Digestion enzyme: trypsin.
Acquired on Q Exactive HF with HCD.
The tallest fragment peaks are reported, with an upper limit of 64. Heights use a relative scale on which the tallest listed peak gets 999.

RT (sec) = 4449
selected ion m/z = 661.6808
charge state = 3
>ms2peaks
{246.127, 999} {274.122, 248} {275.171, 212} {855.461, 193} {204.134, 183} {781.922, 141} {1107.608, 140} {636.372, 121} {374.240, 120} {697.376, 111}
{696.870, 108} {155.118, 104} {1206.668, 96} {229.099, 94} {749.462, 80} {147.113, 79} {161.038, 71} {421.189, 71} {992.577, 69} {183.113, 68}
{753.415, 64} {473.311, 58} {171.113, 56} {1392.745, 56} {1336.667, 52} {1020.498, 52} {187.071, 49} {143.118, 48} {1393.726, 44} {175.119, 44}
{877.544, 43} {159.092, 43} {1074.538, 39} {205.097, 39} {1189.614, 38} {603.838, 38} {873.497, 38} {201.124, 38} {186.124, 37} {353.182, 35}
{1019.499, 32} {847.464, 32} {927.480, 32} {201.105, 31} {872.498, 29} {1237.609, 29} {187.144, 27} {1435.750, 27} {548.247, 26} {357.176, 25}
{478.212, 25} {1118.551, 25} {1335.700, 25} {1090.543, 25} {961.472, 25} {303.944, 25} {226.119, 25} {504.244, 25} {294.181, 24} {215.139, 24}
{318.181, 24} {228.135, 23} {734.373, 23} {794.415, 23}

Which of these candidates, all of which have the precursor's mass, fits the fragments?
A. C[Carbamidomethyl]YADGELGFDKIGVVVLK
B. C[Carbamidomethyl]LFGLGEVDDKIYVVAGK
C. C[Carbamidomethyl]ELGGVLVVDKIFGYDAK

Choice B, C[Carbamidomethyl]LFGLGEVDDKIYVVAGK.

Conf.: 99%
Ions assigned: 246.127 = a2 | 274.122 = b2 | 275.171 = y3 | 855.461 = y16++ | 204.134 = y2 | 781.922 = y15++ | 1107.608 = y10 | 636.372 = y6 | 374.240 = y4 | 697.376 = y13++ isotope | 696.870 = y13++ | 1206.668 = y11 | 749.462 = y7 | 147.113 = y1 | 421.189 = b3 | 992.577 = y9 | 753.415 = y14++ | 473.311 = y5 | 171.113 = GL internal | 1392.745 = y13 | 187.071 = GE internal | 143.118 = GL-CO internal | 877.544 = y8 | 205.097 = FG internal | 603.838 = y11++ | 186.124 = y2-H2O | 357.176 = GLGE internal | 478.212 = b4 | 1335.700 = y12 | 318.181 = LFG internal | 228.135 = GLG internal